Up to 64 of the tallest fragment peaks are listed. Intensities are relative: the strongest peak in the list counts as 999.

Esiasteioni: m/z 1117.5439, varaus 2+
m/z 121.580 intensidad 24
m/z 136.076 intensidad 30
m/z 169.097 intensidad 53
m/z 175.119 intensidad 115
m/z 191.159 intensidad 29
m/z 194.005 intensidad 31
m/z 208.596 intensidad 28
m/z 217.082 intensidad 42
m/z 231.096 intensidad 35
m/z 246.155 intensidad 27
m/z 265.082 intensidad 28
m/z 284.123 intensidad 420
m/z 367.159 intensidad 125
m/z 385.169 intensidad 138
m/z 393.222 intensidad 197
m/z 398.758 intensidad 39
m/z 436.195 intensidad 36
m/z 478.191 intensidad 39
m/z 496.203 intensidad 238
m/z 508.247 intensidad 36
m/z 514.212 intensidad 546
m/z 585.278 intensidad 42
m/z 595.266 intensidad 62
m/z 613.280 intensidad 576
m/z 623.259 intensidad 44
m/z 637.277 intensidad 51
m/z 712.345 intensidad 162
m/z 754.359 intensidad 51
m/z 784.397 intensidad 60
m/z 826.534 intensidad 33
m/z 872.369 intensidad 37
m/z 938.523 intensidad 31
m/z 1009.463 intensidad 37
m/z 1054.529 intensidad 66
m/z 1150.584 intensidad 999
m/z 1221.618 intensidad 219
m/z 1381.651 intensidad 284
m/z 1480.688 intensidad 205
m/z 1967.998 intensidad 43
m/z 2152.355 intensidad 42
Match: [Acetyl]-VPADTEVVC[Carbamidomethyl]APPTAYIDFAR (90%)
Modified residues: acetylation on the N-terminus and carbamidomethylation on C9
Precursor mass error: +0.3 ppm
Share of listed intensity explained: 71%
Source protein: Triosephosphate isomerase (TPI1, P60174)
Protein's organism: Homo sapiens
Residues the ladder does not order: V1-V7, P11-A14, Y15-I16
Matched peaks: imm Y 136.076, y1 175.119, y2 246.155, int. PAD 284.123, int. PADT 385.169, y3 393.222, y4 508.247, int. PADTE 514.212, int. PADTEV 613.280, b6-H2O 637.277, b7 754.359, y6 784.397, y10 1150.584, y11 1221.618, y12 1381.651

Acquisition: The sample originates from Homo sapiens. Brain homogenized in SDS buffer, ultracentrifuged; pellet solubilized in formic acid; reduced, alkylated, trypsin digested; ERLIC (amine column) fractionation into ~26 fractions; nano C18 LC on Q Exactive, data-dependent HCD top10. Sample conditions: run type: fraction series; material: post-mortem brain tissue; clinical group: dementia; fraction: ERLIC fraction 13. The digestion used trypsin. Fragmentation was done with HCD.